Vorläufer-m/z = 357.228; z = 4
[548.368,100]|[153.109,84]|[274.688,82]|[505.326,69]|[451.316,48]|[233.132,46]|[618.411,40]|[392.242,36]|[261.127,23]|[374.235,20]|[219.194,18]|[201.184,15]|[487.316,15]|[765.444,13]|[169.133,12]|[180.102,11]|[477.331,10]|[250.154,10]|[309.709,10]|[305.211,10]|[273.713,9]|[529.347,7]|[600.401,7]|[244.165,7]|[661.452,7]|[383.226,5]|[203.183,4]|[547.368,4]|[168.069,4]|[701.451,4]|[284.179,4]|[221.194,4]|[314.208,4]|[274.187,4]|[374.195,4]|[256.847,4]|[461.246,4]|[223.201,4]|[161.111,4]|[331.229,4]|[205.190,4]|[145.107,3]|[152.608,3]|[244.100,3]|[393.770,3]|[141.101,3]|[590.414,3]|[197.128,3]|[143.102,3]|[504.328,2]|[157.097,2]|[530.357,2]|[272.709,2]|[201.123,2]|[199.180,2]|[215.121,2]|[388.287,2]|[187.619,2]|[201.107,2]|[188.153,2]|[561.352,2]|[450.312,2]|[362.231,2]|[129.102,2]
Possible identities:
* [iTRAQ8plex]-SLLM[Oxidation]IPK[iTRAQ8plex] - high
Calculated monoisotopic mass: 1424.8886 Da
From protein: SET domain-containing protein (PTTT1_LOCUS2480, A0A8J9RY90)
Organism: Phaeodactylum tricornutum
Measured neutral mass: 1424.883 Da
Residues the ladder does not order: none
Labelled peaks:
m/z 451.316: y1
m/z 548.368: y2
m/z 274.688: y2^2
m/z 661.452: y3
m/z 331.229: y3^2
m/z 392.242: b1
m/z 505.326: b2
m/z 618.411: b3
m/z 765.444: b4
m/z 530.357: y2-H2O
m/z 487.316: b2-H2O
m/z 600.401: b3-H2O
m/z 701.451: b4-CH4SO
m/z 477.331: a2
m/z 590.414: a3
m/z 233.132: internal-LM[Oxidation]-CO
m/z 261.127: internal-LM[Oxidation]
m/z 305.211: tag ion

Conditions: Origin (species): Phaeodactylum tricornutum. Sample conditions: material: cells. Digest: trypsin. Spectra from LTQ Orbitrap Velos.